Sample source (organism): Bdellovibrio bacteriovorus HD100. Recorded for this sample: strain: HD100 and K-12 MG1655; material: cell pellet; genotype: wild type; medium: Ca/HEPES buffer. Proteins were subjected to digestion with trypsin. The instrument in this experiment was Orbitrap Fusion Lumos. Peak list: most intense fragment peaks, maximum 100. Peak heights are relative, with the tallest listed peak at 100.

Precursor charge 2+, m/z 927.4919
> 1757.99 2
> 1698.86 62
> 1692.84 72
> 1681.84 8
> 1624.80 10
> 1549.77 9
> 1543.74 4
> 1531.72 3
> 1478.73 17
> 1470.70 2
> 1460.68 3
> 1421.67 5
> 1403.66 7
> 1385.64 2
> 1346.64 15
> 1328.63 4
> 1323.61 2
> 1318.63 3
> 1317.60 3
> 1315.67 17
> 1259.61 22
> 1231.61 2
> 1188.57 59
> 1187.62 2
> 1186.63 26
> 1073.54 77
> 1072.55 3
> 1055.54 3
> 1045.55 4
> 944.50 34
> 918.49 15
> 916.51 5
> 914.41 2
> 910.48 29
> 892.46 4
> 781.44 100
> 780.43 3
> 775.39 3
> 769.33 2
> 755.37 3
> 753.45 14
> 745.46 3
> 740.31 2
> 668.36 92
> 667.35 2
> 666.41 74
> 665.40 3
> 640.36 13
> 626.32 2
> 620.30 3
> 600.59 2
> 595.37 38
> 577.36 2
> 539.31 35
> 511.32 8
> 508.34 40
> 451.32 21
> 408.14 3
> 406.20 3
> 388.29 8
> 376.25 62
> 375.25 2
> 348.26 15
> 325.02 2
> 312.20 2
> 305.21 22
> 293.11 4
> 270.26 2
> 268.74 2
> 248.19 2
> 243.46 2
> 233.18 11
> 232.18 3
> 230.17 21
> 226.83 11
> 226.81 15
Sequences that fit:
#1 [+304.2071]-AYEIYEDASGK[+304.2071] (0.99)
Molecular formula: C71[13C]14H130N14[15N]4O27
Theoretical neutral mass: 1852.9704 Da
Precursor error: -0.6 ppm
Explained intensity: 74%
Bond coverage: 10 of 10
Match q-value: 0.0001
Source protein: Peptidyl-dipeptidase (dcp, Q6MII6)
Order taken from the database: none
Ions assigned: 781.44: b4 | 668.36: b3 | 1073.54: b6 | 666.41: y4 | 376.25: b1 | 1188.57: b7 | 508.34: y2 | 595.37: y3 | 539.31: b2 | 944.50: b5 | 910.48: y6 | 1186.63: y8 | 1259.61: b8 | 305.21: intact tag | 451.32: y1 | 1315.67: y9 | 1478.73: y10 | 918.49: prec-H2O(2+) | 1346.64: b9 | 348.26: a1 | 753.45: a4 | 640.36: a3 | 511.32: a2 | 1403.66: b10 | 916.51: a5 | 293.11: internal-YE | 892.46: y6-H2O | 1328.63: b9-H2O | 1045.55: a6 | 1055.54: b6-H2O | 406.20: internal-YEI | 408.14: internal-YED | 577.36: y3-H2O | 1385.64: b10-H2O | 1231.61: a8